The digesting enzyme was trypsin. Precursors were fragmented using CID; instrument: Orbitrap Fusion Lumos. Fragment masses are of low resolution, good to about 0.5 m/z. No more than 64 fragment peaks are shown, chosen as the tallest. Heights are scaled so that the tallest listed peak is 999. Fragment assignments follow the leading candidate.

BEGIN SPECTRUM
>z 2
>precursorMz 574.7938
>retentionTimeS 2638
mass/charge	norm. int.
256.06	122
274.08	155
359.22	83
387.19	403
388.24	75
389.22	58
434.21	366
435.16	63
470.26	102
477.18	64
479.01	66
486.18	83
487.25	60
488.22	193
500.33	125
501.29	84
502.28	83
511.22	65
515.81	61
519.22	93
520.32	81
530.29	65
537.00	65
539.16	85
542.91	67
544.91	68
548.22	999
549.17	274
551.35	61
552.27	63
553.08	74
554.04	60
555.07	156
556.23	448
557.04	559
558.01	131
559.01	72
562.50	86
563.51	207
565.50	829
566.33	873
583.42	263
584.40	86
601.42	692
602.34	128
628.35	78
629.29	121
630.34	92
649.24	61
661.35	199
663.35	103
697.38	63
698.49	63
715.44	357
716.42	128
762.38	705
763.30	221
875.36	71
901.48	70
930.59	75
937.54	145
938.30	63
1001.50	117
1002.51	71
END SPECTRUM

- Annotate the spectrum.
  {"434.21": "y4", "548.22": "y5 +N", "661.35": "y6 +L", "762.38": "y7 +T", "875.36": "y8 +I", "274.08": "b3 +SSV", "387.19": "b4 +I", "488.22": "b5 +T", "601.42": "b6 +L", "715.44": "b7 +N", "930.59": "b9 +TN", "1001.50": "b10 +A", "530.29": "y5-H2O", "256.06": "b3-H2O", "470.26": "b5-H2O", "583.42": "b6-H2O", "697.38": "b7-H2O", "359.22": "a4", "565.50": "prec-H2O 2+", "388.24": "b4 iso1", "435.16": "y4 iso1", "549.17": "y5 iso1", "584.40": "b6-H2O iso1", "602.34": "b6 iso1", "716.42": "b7 iso1", "763.30": "y7 iso1", "1002.51": "b10 iso1"}

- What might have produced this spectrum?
  SSVITLNTNAE
Assignment confidence: 0.99

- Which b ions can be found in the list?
  b3, b4, b5, b6, b7, b9 and b10.